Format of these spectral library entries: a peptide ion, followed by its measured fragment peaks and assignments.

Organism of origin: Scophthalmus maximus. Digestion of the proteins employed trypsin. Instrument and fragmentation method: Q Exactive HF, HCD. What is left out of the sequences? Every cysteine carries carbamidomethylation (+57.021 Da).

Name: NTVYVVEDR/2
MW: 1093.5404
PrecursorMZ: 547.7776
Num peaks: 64
110.07 2
120.08 22
129.07 3
129.10 5
136.08 9 imm(Y)
143.08 5
147.11 4
171.08 7
173.13 5 int. TV-CO
175.12 17 y1
185.16 11
188.10 18 a2
198.09 16 b2-H2O
199.18 2
201.09 3
201.12 2 int. TV
213.16 4
216.10 25 b2
218.15 2
233.16 17
235.15 5 int. VY-CO
261.16 5
263.14 4 int. VY
269.16 8
270.15 4
271.14 3
287.17 2 a3
290.15 7 y2
297.16 16 b3-H2O
298.14 2 b3-NH3
302.10 3
315.17 11 b3
390.70 5 y6²⁺
409.70 2
418.23 2
419.19 5 y3
432.69 2
441.69 2
466.24 2
478.24 2 b4
498.24 3
516.26 4
518.26 18 y4
531.29 3
538.28 4
538.77 6 p-H2O²⁺
559.29 2 b5-H2O
602.29 3
617.32 33 y5
634.30 2
658.83 2
707.35 2
732.35 7
735.35 11
780.39 100 y6
818.38 10
833.40 21
835.42 2
843.40 2
879.46 40 y7
882.38 13
946.48 2
980.51 2 y8
990.49 5
Probability correct: 99%

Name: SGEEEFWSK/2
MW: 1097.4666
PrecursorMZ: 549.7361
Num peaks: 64
110.07 25
117.07 53 a2
120.08 31 imm(F)
129.10 50 y1-H2O
130.05 13
130.09 33 y1-NH3
136.08 74
141.07 8
145.06 99 b2
147.11 65 y1
159.08 12 int. GE-CO
159.09 18 imm(W)
166.05 8
175.12 16
187.07 32 int. GE
213.09 8
216.13 9 y2-H2O
226.08 11
234.14 77 y2
241.08 18 int. EE-H2O
244.09 8
245.08 8
246.11 9 a3
251.15 7
256.09 11 b3-H2O
259.09 15 int. EE
265.12 20
274.10 38 b3
286.14 8
293.11 10
310.18 33
316.11 9 int. GEE
359.12 9
370.12 9
373.12 39
374.11 8
396.22 10
406.16 9 int. EEF
420.22 52 y3
480.28 28
489.24 8
500.24 49
502.26 11
508.76 29
520.21 9
567.29 51 y4
595.31 46
628.38 37
639.40 12
652.31 8
678.33 18 y5-H2O
696.33 59 y5
708.39 38
791.43 11
795.48 16
807.37 27 y6-H2O
825.38 100 y6
840.41 16
855.42 18
863.43 12
936.42 13 y7-H2O
954.42 38 y7
993.44 7
1011.45 30 y8
Probability correct: 90%

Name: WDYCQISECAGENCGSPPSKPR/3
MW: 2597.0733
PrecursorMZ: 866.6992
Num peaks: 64
130.07 28
132.08 14
133.04 16 imm(C(cam))
136.08 24 imm(Y)
159.09 80 imm(W)
170.06 21
181.10 9
202.09 9
272.17 39 y2
285.09 36
289.10 16 int. CQ
302.11 68 b2
324.10 14 int. YC
341.21 43 y6²⁺
410.24 12 int. PPSK
420.15 7
448.15 9 int. SECA
452.16 14 int. YCQ
465.18 20 b3
550.26 9 y10²⁺
584.35 17 y5
608.17 8
625.21 11 b4
643.31 17 y12²⁺
643.79 8
679.31 9
680.26 7
681.40 100 y6
736.23 10 b5-NH3
753.25 10
758.83 23 y14²⁺
759.82 10
766.32 8
768.44 12 y7
823.36 18 y15²⁺
823.85 15
825.46 32 y8
849.32 14 b6-NH3
857.86 9 y16-H2O²⁺
858.36 15 y16-NH3²⁺
861.04 15
861.36 26
868.37 22
914.89 8 y17-NH3²⁺
923.42 61 y17²⁺
924.90 9
978.44 11 y18-H2O²⁺
978.93 21 y18-NH3²⁺
985.48 21 y9
987.44 40 y18²⁺
988.93 10
1058.92 10
1067.47 51 y19²⁺
1099.53 24 y10
1100.51 11
1148.99 52 y20²⁺
1198.49 11
1206.50 36 y21²⁺
1285.59 19 y12
1286.57 10
1356.60 10
1516.62 7
1732.71 9
1733.69 7
Probability correct: 99%

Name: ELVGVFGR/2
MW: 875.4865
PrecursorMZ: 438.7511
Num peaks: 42
114.18 2
120.08 13 imm(F)
129.10 11 int. VG-CO
130.09 3
136.08 5
141.07 2
143.12 3
147.11 5
157.10 5 int. VG
157.13 2
158.09 2 y1-NH3
159.09 4
173.13 14
175.12 9 y1
183.15 3
185.17 4
197.13 13
201.12 8
207.11 2
215.14 53 a2
225.12 7 b2-H2O
225.97 4
232.14 5 y2
239.64 2 y4²⁺
243.13 26 b2
296.20 6
317.69 4 y6²⁺
324.19 7 b3-H2O
362.18 6 y3-NH3
379.21 32 y3
381.21 7 b4-H2O
392.55 2
478.28 10 y4
535.30 100 y5
576.32 4
583.66 2
634.37 61 y6
674.41 3
675.39 11
707.38 4
775.41 5
776.43 3
Probability correct: 99%